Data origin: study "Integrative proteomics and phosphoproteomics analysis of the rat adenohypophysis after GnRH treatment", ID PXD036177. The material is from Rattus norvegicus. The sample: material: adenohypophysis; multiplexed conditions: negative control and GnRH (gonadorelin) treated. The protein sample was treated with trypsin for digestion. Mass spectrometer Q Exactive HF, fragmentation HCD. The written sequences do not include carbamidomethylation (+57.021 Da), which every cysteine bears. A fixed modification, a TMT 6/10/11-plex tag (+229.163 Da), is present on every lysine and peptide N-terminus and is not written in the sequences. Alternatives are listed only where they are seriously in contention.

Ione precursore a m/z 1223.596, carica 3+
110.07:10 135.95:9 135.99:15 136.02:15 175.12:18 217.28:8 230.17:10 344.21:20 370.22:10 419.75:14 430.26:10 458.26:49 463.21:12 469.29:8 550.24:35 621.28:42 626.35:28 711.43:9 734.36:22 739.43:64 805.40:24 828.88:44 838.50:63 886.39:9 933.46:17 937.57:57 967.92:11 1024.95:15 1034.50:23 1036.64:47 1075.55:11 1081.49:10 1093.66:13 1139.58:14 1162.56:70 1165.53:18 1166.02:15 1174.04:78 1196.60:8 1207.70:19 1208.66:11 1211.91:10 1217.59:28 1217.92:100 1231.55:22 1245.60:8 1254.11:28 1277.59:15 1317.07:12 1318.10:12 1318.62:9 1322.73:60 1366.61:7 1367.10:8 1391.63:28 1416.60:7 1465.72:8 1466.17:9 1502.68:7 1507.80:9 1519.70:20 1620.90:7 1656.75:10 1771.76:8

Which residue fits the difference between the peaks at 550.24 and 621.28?
Difference 71.04, in line with alanine (A) (residue mass 71.04).

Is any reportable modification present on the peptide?
Yes, the peptide has deamidation on N11.

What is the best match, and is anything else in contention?
1. NNPAIVVVGNN[Deamidated]GQINYDHQNDGATQALASCQR	firm

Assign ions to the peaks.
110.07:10 [imm H] 135.95:9 [?] 135.99:15 [?] 136.02:15 [?] 175.12:18 [y1] 217.28:8 [?] 230.17:10 [tag ion] 344.21:20 [b1] 370.22:10 [?] 419.75:14 [?] 430.26:10 [a2] 458.26:49 [b2] 463.21:12 [y3] 469.29:8 [?] 550.24:35 [y4] 621.28:42 [y5] 626.35:28 [b4] 711.43:9 [a5] 734.36:22 [y6] 739.43:64 [b5] 805.40:24 [y7] 828.88:44 [y15(2+)] 838.50:63 [b6] 886.39:9 [y16(2+)] 933.46:17 [y8] 937.57:57 [b7] 967.92:11 [y17(2+)] 1024.95:15 [y18(2+)] 1034.50:23 [y9] 1036.64:47 [b8] 1075.55:11 [b18(2+)] 1081.49:10 [y19(2+)] 1093.66:13 [b9] 1139.58:14 [b19(2+)] 1162.56:70 [y11] 1165.53:18 [?] 1166.02:15 [?] 1174.04:78 [y21(2+)] 1196.60:8 [b20(2+)] 1207.70:19 [b10] 1208.66:11 [?] 1211.91:10 [?] 1217.59:28 [precursor-18(3+)] 1217.92:100 [precursor-17(3+)] 1231.55:22 [y22(2+)] 1245.60:8 [b21-17(2+)] 1254.11:28 [b21(2+)] 1277.59:15 [y12] 1317.07:12 [y24(2+)] 1318.10:12 [?] 1318.62:9 [?] 1322.73:60 [b11] 1366.61:7 [y25(2+)] 1367.10:8 [?] 1391.63:28 [y13] 1416.60:7 [?] 1465.72:8 [?] 1466.17:9 [?] 1502.68:7 [?] 1507.80:9 [b13] 1519.70:20 [y14] 1620.90:7 [b14] 1656.75:10 [y15] 1771.76:8 [?]

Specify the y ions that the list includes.
y1, y3, y4, y5, y6, y7, y8, y9, y11, y12, y13, y14, y15, y16, y17, y18, y19, y21, y22, y24 and y25.